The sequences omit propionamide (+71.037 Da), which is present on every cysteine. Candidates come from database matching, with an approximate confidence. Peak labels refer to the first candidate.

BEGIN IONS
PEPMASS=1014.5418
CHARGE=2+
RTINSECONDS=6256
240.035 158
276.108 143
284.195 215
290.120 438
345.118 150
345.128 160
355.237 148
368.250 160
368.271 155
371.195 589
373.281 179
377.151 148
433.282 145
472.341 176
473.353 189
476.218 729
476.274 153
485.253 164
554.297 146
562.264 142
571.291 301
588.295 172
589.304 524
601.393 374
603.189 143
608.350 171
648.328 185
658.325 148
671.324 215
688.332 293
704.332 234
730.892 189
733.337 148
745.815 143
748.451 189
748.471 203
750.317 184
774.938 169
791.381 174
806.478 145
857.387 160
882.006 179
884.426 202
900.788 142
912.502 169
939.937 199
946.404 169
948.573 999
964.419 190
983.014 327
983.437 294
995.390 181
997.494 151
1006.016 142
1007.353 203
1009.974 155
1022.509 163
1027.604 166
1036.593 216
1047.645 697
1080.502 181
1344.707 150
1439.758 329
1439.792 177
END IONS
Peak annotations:
373.28: y3+ +LLK
472.34: y4+ +V
601.39: y5+ +E
748.45: y6+ +F
948.57: y8+ +SL
1047.65: y9+ +V
1439.79: y12+ +DNY
476.22: b4+
589.30: b5+ +L
704.33: b6+ +D
1080.50: b9+ +NYV
345.12: b3-H2O+
571.29: b5-H2O+
964.42: b8-NH3+
1006.02: precursor-NH3++
Candidate sequences:
1. STCLLDNYVSLFEVLLK - very high, 99%
Modifications: only the fixed ones; Elemental formula: C93H150N20O28S; Monoisotopic mass: 2027.0649 Da; Mass error: +2.0 ppm; Matched intensity: 36%; Cleavages seen: 9 of 16; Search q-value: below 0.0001; Protein match: DNA-dependent protein kinase catalytic subunit (PRKDC, P78527); Protein positions: 283-299; Protein's organism: Homo sapiens; Precursor neutral mass: 2027.069 Da; Order not fixed by the main ion series: S1-L4, N7-Y8, S10-L11, L15-K17

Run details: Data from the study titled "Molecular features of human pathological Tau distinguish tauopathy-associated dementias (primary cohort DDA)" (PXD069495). The sample material stems from Homo sapiens. The sample: material: cerebral cortex; clinical group: chronic traumatic encephalopathy; extract: sarkosyl-insoluble fraction. Digestion protease: trypsin. Acquisition was done on timsTOF Pro.